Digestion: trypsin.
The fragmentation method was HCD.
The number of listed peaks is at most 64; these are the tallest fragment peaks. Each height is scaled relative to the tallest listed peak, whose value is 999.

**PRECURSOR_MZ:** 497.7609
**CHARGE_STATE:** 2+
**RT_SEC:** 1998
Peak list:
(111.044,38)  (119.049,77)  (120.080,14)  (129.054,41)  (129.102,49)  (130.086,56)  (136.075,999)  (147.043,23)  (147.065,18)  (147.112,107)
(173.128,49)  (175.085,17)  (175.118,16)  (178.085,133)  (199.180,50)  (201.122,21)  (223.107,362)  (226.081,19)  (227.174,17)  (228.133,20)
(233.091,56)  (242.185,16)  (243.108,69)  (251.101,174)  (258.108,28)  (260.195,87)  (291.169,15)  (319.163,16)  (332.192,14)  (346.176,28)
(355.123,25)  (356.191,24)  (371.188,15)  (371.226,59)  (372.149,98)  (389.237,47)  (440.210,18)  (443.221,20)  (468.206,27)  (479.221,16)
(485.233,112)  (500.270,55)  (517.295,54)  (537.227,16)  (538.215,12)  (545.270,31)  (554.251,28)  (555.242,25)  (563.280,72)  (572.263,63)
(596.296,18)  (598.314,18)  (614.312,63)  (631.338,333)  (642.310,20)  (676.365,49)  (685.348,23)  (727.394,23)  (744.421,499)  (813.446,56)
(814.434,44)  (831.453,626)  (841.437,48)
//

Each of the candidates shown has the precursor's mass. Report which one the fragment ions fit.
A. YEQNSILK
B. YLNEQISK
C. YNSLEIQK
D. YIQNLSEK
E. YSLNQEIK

Answer E: YSLNQEIK.

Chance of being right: 99%
Annotation: 136.075 -> Imm-Y, 831.453 -> y(7), 744.421 -> y(6), 223.107 -> a(2), 631.338 -> y(5), 251.101 -> b(2), 485.233 -> int LNQE, 147.112 -> y(1), 372.149 -> int NQE, 260.195 -> y(2), 243.108 -> int NQ, 614.312 -> y(5)-NH3, 371.226 -> y(3)-H2O, 233.091 -> b(2)-H2O, 813.446 -> y(7)-H2O, 130.086 -> y(1)-NH3, 500.270 -> y(4)-NH3, 517.295 -> y(4), 129.102 -> y(1)-H2O, 173.128 -> int SL-CO, 389.237 -> y(3), 814.434 -> y(7)-NH3, 346.176 -> b(3)-H2O, 258.108 -> int QE, 356.191 -> int LNQ, 727.394 -> y(6)-NH3, 201.122 -> int SL, 443.221 -> int SLNQ, 228.133 -> int LN, 242.185 -> y(2)-H2O, 371.188 -> int QEI